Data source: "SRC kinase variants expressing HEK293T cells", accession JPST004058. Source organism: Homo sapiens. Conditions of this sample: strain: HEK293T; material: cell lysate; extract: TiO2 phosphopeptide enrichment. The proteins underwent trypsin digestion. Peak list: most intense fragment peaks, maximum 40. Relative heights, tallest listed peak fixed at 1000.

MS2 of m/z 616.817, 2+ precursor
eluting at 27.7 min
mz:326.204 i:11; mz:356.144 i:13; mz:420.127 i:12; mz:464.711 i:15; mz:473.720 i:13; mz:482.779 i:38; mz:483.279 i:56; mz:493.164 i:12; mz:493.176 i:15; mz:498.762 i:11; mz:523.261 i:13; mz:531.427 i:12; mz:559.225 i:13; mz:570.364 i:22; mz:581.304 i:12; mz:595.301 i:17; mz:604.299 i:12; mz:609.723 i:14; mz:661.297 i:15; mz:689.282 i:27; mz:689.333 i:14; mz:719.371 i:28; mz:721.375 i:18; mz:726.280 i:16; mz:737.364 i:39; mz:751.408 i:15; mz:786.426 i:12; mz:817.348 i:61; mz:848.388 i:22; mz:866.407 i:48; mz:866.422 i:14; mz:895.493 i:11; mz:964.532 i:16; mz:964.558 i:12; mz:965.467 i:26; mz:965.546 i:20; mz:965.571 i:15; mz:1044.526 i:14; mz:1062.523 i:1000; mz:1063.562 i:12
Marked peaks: 482.779 -> y9-H3PO4++ | 523.261 -> y9-NH3++ | 570.364 -> y5 | 581.304 -> y10++ | 737.364 -> y6 | 848.388 -> y7-H2O | 866.407 -> y7 | 964.558 -> y9-H3PO4 | 965.467 -> y8 | 1044.526 -> y9-H2O | 1062.523 -> y9
Likeliest peptide: AVPVES(ph)PVQKV (confident, 99%)
Formula: C52H90N13O19P; Calculated mass: 1231.6214 Da; Explained intensity: 71%; Backbone bonds with an ion: 6 of 10; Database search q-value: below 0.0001; Protein match: Adenosine 3'-phospho 5'-phosphosulfate transporter 1 (SLC35B2, Q8TB61); Taxon: Homo sapiens; Measured neutral mass: 1231.619 Da; Stretches of unproven order: P7-V11